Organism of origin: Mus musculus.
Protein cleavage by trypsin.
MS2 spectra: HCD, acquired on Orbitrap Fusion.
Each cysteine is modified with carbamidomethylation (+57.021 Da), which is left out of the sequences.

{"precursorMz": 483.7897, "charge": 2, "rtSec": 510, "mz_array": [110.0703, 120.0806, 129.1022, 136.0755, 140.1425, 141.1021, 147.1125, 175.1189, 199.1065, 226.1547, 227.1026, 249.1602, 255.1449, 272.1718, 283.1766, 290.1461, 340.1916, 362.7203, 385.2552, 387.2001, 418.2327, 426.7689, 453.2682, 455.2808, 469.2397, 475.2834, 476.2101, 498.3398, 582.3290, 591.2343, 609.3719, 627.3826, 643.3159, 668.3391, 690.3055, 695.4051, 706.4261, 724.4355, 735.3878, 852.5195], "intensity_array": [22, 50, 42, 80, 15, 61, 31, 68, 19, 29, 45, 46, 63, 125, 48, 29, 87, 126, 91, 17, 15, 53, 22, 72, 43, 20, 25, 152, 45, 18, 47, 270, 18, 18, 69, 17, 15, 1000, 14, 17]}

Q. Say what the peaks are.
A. 724.4355 [y6], 627.3826 [y5], 498.3398 [y4], 362.7203 [y6^2+], 272.1718 [y2], 385.2552 [y3], 175.1189 [y1], 255.1449 [y2-17], 609.3719 [y5-18], 227.1026 [internal PE], 582.3290 [b4], 469.2397 [b3], 453.2682 [internal PEII], 199.1065 [internal PE-28], 695.4051 [b5], 706.4261 [y6-18]

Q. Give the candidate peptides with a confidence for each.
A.
1. K(gg)PEIIPR (0.99)

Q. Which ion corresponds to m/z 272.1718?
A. Ion: y2. m/z: 272.1718. Corresponds to the last 2 residues (PR), charge 1+.

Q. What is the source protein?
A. SH3 domain-containing protein 19 (Sh3d19, Q91X43), residues 34 to 40.